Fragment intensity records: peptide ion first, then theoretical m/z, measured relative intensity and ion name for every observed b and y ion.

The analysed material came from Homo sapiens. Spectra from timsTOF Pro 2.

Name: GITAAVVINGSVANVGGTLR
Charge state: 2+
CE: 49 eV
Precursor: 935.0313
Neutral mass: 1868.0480
mz         I(rel) (%) label
272.160    94         b(3)
343.198    52         b(4)
414.235    100        b(5)
446.272    79         y(4)
503.294    45         y(5)
513.303    79         b(6)
602.362    32         y(6)
612.372    42         b(7)
716.405    44         y(7)
725.456    31         b(8)
787.442    48         y(8)
839.499    58         b(9)
886.510    20         y(9)
896.520    38         b(10)
973.543    85         y(10)
983.552    22         b(11)
1030.564   50         y(11)
1144.607   34         y(12)
1257.691   70         y(13)
1356.759   36         y(14)
1455.828   48         y(15)
1597.902   10         y(17)
$$$$

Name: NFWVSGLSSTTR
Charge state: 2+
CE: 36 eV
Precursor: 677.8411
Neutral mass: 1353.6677
mz         I(rel) (%) label
262.119    21         b(2)
448.198    71         b(3)
464.246    10         y(4)
547.266    14         b(4)
551.278    15         y(5)
634.298    14         b(5)
664.362    15         y(6)
691.320    13         b(6)
721.384    74         y(7)
804.404    20         b(7)
808.416    100        y(8)
891.436    22         b(8)
907.484    59         y(9)
1093.564   7          y(10)
$$$$

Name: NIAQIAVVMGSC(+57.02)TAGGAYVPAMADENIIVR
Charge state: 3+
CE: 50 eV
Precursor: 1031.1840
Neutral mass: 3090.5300
mz         I(rel) (%) label
228.134    15         b(2)
299.171    23         b(3)
387.271    13         y(3)
427.230    19         b(4)
500.355    13         y(4)
530.776    35         y(9)^2
540.314    22         b(5)
611.351    34         b(6)
614.398    17         y(5)
614.821    100        y(11)^2
664.356    19         y(12)^2
710.420    54         b(7)
743.441    18         y(6)
809.488    35         b(8)
858.468    17         y(7)
929.505    16         y(8)
940.528    9          b(9)
997.550    9          b(10)
1060.546   19         y(9)
1076.512   14         y(21)^2
1084.582   15         b(11)
1131.583   11         y(10)
1191.566   21         y(23)^2
1228.635   60         y(11)
1327.704   15         y(12)
1345.660   2          b(13)
1490.767   9          y(13)
1601.777   7          b(17)
$$$$

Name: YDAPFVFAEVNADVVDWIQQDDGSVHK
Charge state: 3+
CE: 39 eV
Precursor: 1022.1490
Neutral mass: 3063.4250
mz         I(rel) (%) label
279.098    39         b(2)
350.135    27         b(3)
383.240    15         y(3)
447.187    23         b(4)
507.236    20         y(9)^2
527.294    12         y(5)
563.778    25         y(10)^2
594.256    36         b(5)
642.321    18         y(6)
656.818    22         y(11)^2
693.324    48         b(6)
714.331    22         y(12)^2
757.348    21         y(7)
813.400    21         y(14)^2
840.393    38         b(7)
885.406    18         y(8)
906.432    100        y(16)^2
911.430    27         b(8)
963.453    37         y(17)^2
1012.987   23         y(18)^2
1013.465   19         y(9)
1040.472   19         b(9)
1077.509   23         y(19)^2
1113.027   50         y(20)^2
1126.549   16         y(10)
1139.541   10         b(10)
1186.561   58         y(21)^2
1236.095   12         y(22)^2
1253.584   13         b(11)
1309.630   30         y(23)^2
1312.628   16         y(11)
1324.621   14         b(12)
1358.156   56         y(24)^2
1393.675   19         y(25)^2
1451.188   17         y(26)^2
1459.667   12         b(26)^2
1538.716   27         b(14)
1625.792   15         y(14)
$$$$

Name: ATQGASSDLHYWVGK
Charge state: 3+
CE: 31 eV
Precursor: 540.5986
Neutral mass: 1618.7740
mz         I(rel) (%) label
173.092    6          b(2)
204.134    66         y(2)
303.203    86         y(3)
484.725    95         b(10)^2
489.282    36         y(4)
552.777    76         y(9)^2
596.293    57         y(10)^2
631.812    100        y(11)^2
652.345    57         y(5)
660.323    64         y(12)^2
789.404    93         y(6)
1017.515   63         y(8)
1104.547   45         y(9)
1191.579   30         y(10)
$$$$

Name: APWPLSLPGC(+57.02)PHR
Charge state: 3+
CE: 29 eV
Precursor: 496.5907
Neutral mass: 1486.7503
mz         I(rel) (%) label
312.178    57         y(2)
355.176    74         b(3)
362.171    68         y(6)^2
409.231    72         y(3)
462.229    45         y(8)^2
565.313    59         b(5)
567.298    76         y(10)^2
569.261    53         y(4)
626.283    38         y(5)
652.345    51         b(6)
660.338    38         y(11)^2
723.336    47         y(6)
765.429    40         b(7)
836.420    35         y(7)
862.482    100        b(8)
923.452    8          y(8)
$$$$

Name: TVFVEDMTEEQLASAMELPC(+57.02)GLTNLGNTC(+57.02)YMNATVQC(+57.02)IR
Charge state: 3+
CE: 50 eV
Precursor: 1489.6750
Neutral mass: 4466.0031
mz         I(rel) (%) label
348.192    63         b(3)
576.292    46         y(4)
691.330    27         b(6)
776.408    71         y(6)
1222.053   96         y(21)^2
1278.595   46         y(22)^2
1415.623   74         y(11)
1444.155   100        y(25)^2
1580.715   83         b(14)
$$$$

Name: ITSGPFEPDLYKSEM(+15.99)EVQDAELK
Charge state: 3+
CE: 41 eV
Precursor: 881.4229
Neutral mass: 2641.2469
mz         I(rel) (%) label
460.277    26         y(4)
703.362    40         y(6)
711.843    100        y(12)^2
732.356    64         b(7)
793.374    41         y(13)^2
802.430    26         y(7)
849.916    5          y(14)^2
856.398    44         b(15)^2
907.430    65         y(15)^2
931.473    35         y(8)
944.436    16         b(9)
955.956    91         y(16)^2
1020.478   44         y(17)^2
1094.012   51         y(18)^2
1142.538   11         y(19)^2
1171.049   32         y(20)^2
1192.036   31         b(21)^2
1207.551   50         y(10)
1214.565   42         y(21)^2
1220.583   14         b(11)
1265.089   54         y(22)^2
1294.583   11         y(11)
$$$$

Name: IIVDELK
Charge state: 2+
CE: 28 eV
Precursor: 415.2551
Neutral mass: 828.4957
mz         I(rel) (%) label
260.197    31         y(2)
389.239    42         y(3)
504.266    100        y(4)
570.313    41         b(5)
603.335    74         y(5)
683.397    31         b(6)
716.419    78         y(6)
$$$$

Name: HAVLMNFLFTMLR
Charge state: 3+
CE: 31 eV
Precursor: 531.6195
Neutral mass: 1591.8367
mz         I(rel) (%) label
209.103    74         b(2)
308.172    39         b(3)
333.673    6          b(6)^2
419.243    34         y(3)
421.256    67         b(4)
520.291    67         y(4)
521.281    40         y(8)^2
552.296    68         b(5)
666.339    28         b(6)
667.360    100        y(5)
780.444    48         y(6)
813.408    67         b(7)
926.492    32         b(8)
$$$$

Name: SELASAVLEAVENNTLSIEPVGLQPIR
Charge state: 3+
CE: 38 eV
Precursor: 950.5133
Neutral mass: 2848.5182
mz         I(rel) (%) label
330.166    86         b(3)
385.256    68         y(3)
440.274    74         y(8)^2
504.795    87         y(9)^2
559.272    80         b(6)
658.341    68         b(7)
661.396    48         y(12)^2
683.420    32         y(6)
771.425    55         b(8)
782.488    51         y(7)
879.541    62         y(8)
890.484    75         y(16)^2
900.467    53         b(9)
940.018    93         y(17)^2
971.504    45         b(10)
975.536    64         y(18)^2
1008.584   44         y(9)
1040.058   100        y(19)^2
1070.573   47         b(11)
1121.668   47         y(10)
1199.615   37         b(12)
$$$$

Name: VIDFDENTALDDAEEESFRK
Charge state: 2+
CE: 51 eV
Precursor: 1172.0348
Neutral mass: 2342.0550
mz         I(rel) (%) label
303.214    11         y(2)
537.314    89         y(4)
590.282    82         b(5)
719.325    100        b(6)
795.400    98         y(6)
934.415    48         b(8)
995.479    46         y(8)
1110.506   88         y(9)
1225.533   44         y(10)
1233.563   96         b(11)
1338.617   13         y(11)
1348.590   11         b(12)
1409.654   28         y(12)
$$$$

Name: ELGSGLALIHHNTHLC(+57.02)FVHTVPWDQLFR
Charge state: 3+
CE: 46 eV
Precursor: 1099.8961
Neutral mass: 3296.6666
mz         I(rel) (%) label
563.330    47         y(4)
621.833    100        b(12)^2
649.836    58         y(10)^2
672.357    32         b(13)^2
699.370    57         y(11)^2
741.414    32         b(8)
852.919    73         y(13)^2
854.498    27         b(9)
909.461    91         y(14)^2
961.489    78         y(7)
1000.512   82         b(18)^2
1060.557   46         y(8)
1069.042   100        b(19)^2
1085.536   45         y(17)^2
1128.616   49         b(11)
1154.066   70         y(18)^2
1161.605   53         y(9)
1222.595   86         y(19)^2
1371.198   44         y(22)^2
$$$$

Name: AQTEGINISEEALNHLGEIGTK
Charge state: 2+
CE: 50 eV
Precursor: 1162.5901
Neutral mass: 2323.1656
mz         I(rel) (%) label
248.160    100        y(2)
418.266    94         y(4)
430.193    43         b(4)
547.309    75         y(5)
600.299    87         b(6)
604.330    66         y(6)
717.414    49         y(7)
827.426    38         b(8)
854.473    9          y(8)
914.458    56         b(9)
968.516    23         y(9)
1043.500   44         b(10)
1243.580   55         b(12)
1356.664   59         b(13)
1410.722   36         y(13)
1497.754   57         y(14)
$$$$